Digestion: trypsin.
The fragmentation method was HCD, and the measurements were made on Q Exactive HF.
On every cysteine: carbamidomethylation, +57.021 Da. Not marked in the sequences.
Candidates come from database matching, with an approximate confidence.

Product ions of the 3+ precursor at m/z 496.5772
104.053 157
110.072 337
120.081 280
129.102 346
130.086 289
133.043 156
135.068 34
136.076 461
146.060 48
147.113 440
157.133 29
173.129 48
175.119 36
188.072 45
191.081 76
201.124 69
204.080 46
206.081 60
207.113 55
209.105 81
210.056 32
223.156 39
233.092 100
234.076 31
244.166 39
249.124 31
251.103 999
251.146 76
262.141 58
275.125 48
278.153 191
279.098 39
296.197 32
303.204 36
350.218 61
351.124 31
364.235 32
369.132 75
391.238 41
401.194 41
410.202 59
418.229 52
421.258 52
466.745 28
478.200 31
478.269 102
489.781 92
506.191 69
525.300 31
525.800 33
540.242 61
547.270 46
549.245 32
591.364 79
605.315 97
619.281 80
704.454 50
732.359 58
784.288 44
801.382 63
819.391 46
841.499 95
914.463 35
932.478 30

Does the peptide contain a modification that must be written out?
No.

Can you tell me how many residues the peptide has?
It has 12 residues.

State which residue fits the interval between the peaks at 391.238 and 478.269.
The residue matching the gap of 87.031 is serine (S), residue mass 87.032.

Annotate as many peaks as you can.
imm(M) = 104.053 | imm(H) = 110.072 | y1-H2O = 129.102 | y1-NH3 = 130.086 | imm(C(cam)) = 133.043 | imm(Y) = 136.076 | y1 = 147.113 | int IS-CO = 173.129 | int IS = 201.124 | int AH = 209.105 | a2 = 251.103 | int HH = 275.125 | y2 = 278.153 | b2 = 279.098 | int HLI = 364.235 | int CAH = 369.132 | y3 = 391.238 | y7^2+ = 421.258 | y4 = 478.269 | y8^2+ = 489.781 | int CAHH = 506.191 | y9^2+ = 525.300 | y9^2+ 13C = 525.800 | b9-H2O^2+ = 540.242 | b9^2+ = 549.245 | y10^2+ = 605.315 | b6 = 784.288 | y7 = 841.499

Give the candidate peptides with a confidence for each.
DYCAHHLISLMK
Probability: 0.99